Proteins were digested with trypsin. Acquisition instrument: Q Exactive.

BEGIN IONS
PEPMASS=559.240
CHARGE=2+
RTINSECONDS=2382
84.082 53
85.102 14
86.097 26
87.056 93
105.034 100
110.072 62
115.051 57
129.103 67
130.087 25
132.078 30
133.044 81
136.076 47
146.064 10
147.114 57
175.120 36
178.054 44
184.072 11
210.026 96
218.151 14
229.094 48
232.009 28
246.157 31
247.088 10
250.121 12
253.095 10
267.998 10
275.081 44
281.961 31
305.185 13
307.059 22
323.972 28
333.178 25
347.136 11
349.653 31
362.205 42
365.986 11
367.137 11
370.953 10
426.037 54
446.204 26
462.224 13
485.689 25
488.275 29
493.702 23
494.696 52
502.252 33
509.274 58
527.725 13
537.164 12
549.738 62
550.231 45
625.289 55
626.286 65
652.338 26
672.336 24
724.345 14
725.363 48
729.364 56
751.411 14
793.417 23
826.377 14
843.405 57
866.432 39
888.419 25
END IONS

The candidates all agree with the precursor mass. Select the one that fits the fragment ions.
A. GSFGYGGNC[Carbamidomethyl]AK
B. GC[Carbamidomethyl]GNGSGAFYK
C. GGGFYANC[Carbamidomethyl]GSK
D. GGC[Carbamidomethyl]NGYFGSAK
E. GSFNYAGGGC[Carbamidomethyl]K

Result: D, GGC[Carbamidomethyl]NGYFGSAK.

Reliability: 0.99
Peak labels:
K-NH3 immonium 84.082
a2 87.056
b2 115.051
y1-H2O 129.103
y1-NH3 130.087
C(cam) immonium 133.044
Y immonium 136.076
y1 147.114
y2 218.151
a3 247.088
b3 275.081
y3 305.185
y4 362.205
y5 509.274
y6 672.336
y7 729.364
y8-NH3 826.377
y8 843.405
Probable second peptide in the scan: GGNYVYEGEK [z=2] - b3 229.094, y3 333.178, y4 462.224, y5 625.289